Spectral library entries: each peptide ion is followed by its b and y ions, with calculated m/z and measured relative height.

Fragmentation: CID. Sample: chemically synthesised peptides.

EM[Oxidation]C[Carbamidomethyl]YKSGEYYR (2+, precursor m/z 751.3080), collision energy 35
[277.085]=19 (b2); [338.182]=75 (y2); [344.158]=5 (y5++); [408.157]=4 (b6++); [436.667]=2 (b7++); [437.116]=47 (b3);
[501.189]=341 (b8++); [501.246]=341 (y3); [533.254]=21 (y8++); [600.179]=43 (b4); [613.269]=387 (y9++); [630.288]=35 (y4);
[687.310]=841 (y5); [728.274]=69 (b5); [774.342]=999 (y6); [815.306]=37 (b6); [872.328]=10 (b7); [902.437]=410 (y7);
[1001.370]=94 (b8); [1065.500]=232 (y8); [1164.434]=17 (b9); [1225.531]=178 (y9); [1327.497]=20 (b10)

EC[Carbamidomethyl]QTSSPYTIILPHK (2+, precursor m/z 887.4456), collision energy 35
[284.172]=99 (y2); [290.081]=63 (b2); [381.224]=938 (y3); [411.266]=24 (y7++); [418.139]=54 (b3); [494.309]=435 (y4);
[519.187]=73 (b4); [541.324]=82 (y9++); [606.219]=43 (b5); [607.393]=351 (y5); [628.356]=62 (y11++); [693.251]=87 (b6);
[720.477]=232 (y6); [790.304]=88 (b7); [814.393]=193 (b14++); [821.524]=308 (y7); [953.367]=327 (b8); [984.588]=68 (y8);
[1054.415]=93 (b9); [1081.641]=999 (y9); [1167.499]=118 (b10); [1168.672]=370 (y10); [1255.704]=123 (y11); [1280.583]=163 (b11);
[1356.752]=145 (y12); [1393.667]=145 (b12); [1484.811]=45 (y13)

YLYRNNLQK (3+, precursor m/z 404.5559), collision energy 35
[138.089]=11 (y2++); [298.663]=10 (b4++); [308.674]=2 (y5++); [355.685]=8 (b5++); [388.255]=35 (y3); [440.218]=7 (b3);
[468.257]=415 (y7++); [502.298]=13 (y4); [524.799]=999 (y8++); [596.319]=3 (b4); [616.341]=12 (y5); [710.362]=4 (b5);
[772.442]=3 (y6); [824.405]=7 (b6); [935.506]=1 (y7); [937.489]=6 (b7)

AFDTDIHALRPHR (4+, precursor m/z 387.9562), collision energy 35
[175.119]=3 (y1); [189.115]=3 (y4+++); [205.119]=1 (y3++); [219.113]=56 (b2); [226.810]=1 (y5+++); [296.175]=4 (y7+++);
[312.178]=1 (y2); [333.870]=137 (y8+++); [334.140]=137 (b3); [339.712]=2 (y5++); [372.212]=9 (y9+++); [375.230]=11 (y6++);
[405.895]=61 (y10+++); [409.231]=2 (y3); [413.216]=1 (b11+++); [435.187]=1 (b4); [436.201]=1 (b8++); [444.237]=999 (y11+++);
[458.902]=2 (b12+++); [493.260]=126 (y12+++); [500.302]=8 (y8++); [550.214]=17 (b5); [557.815]=25 (y9++); [565.332]=1 (y4);
[570.793]=1 (b10++); [608.339]=6 (y10++); [663.298]=1 (b6); [665.852]=1 (y11++); [678.416]=1 (y5)

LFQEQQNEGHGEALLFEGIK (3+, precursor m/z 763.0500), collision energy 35
[260.197]=5 (y2); [261.160]=86 (b2); [317.218]=26 (y3); [353.710]=10 (y6++); [389.218]=81 (b3); [410.252]=5 (y7++);
[446.261]=28 (y4); [510.292]=4 (y9++); [518.261]=71 (b4); [593.329]=112 (y5); [606.276]=18 (b10++); [607.332]=49 (y11++);
[634.786]=10 (b11++); [635.843]=221 (y12++); [646.320]=54 (b5); [699.308]=84 (b12++); [700.364]=108 (y13++); [706.413]=121 (y6);
[734.826]=61 (b13++); [757.386]=11 (y14++); [774.378]=25 (b6); [791.368]=33 (b14++); [819.497]=82 (y7); [821.415]=237 (y15++);
[847.910]=46 (b15++); [885.444]=326 (y16++); [888.421]=20 (b7); [890.535]=99 (y8); [921.444]=19 (b16++); [949.966]=813 (y17++);
[985.966]=22 (b17++); [1013.995]=999 (y18++); [1014.477]=999 (b18++); [1017.464]=32 (b8); [1019.577]=31 (y9); [1071.019]=18 (b19++);
[1074.485]=8 (b9); [1076.599]=82 (y10); [1087.529]=80 (y19++); [1211.544]=1 (b10); [1213.658]=5 (y11); [1268.565]=1 (b11);
[1270.679]=12 (y12); [1397.608]=1 (b12); [1399.722]=2 (y13); [1468.645]=1 (b13); [1513.765]=2 (y14); [1581.729]=2 (b14);
[1641.823]=1 (y15); [1694.813]=5 (b15)

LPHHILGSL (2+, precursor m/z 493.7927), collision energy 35
[132.102]=1 (y1); [211.144]=75 (b2); [219.134]=170 (y2); [243.135]=3 (b4++); [276.155]=179 (y3); [299.677]=14 (b5++);
[320.195]=7 (y6++); [348.203]=69 (b3); [384.729]=110 (b7++); [388.724]=961 (y7++); [389.239]=424 (y4); [428.245]=999 (b8++);
[437.251]=786 (y8++); [485.262]=202 (b4); [502.324]=71 (y5); [598.346]=423 (b5); [639.382]=97 (y6); [711.430]=619 (b6);
[768.452]=177 (b7); [776.441]=217 (y7); [855.484]=119 (b8); [873.494]=77 (y8)